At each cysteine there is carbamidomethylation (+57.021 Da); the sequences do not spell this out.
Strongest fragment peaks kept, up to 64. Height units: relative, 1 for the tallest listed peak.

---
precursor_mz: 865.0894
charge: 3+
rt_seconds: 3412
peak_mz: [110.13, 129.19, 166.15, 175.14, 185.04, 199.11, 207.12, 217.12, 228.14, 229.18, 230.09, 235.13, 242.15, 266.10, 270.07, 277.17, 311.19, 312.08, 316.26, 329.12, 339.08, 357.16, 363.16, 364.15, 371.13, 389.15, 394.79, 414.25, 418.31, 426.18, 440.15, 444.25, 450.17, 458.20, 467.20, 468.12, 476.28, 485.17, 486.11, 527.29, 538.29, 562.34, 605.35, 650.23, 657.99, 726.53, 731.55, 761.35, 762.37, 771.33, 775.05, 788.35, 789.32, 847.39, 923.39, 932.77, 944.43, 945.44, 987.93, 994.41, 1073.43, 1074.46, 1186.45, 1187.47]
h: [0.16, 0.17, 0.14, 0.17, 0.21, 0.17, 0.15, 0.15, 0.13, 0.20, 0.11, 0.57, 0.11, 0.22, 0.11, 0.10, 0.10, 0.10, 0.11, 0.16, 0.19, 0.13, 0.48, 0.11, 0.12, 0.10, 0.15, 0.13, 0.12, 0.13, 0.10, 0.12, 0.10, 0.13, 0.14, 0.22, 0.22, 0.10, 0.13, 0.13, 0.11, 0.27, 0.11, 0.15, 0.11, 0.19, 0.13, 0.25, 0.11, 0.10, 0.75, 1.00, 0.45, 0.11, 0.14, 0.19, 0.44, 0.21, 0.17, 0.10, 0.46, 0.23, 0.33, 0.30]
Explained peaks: 110.13: imm(H), 175.14: y1, 270.07: b3-NH3, 357.16: b4-NH3, 394.79: y7++, 444.25: y8++, 458.20: y4-NH3, 485.17: b5-H2O, 486.11: b5-NH3, 562.34: y5, 657.99: y12++, 726.53: y13++, 761.35: b14++, 771.33: y7-NH3, 775.05: y14++, 788.35: y7, 789.32: y7 13C, 932.77: y17++, 944.43: y9, 945.44: y9 13C, 1073.43: y10, 1074.46: y10 13C, 1186.45: y11, 1187.47: y11 13C
Best match: NN[+0.9840]GSEVQSLDPHKIEGVPESNVSR [tentative, 40%]

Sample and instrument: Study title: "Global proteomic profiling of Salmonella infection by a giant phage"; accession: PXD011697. organism=Salmonella phage SPN3US. Digest: trypsin. Spectra from Orbitrap Fusion Lumos. The fragment scans are low resolution (about ±0.5 m/z).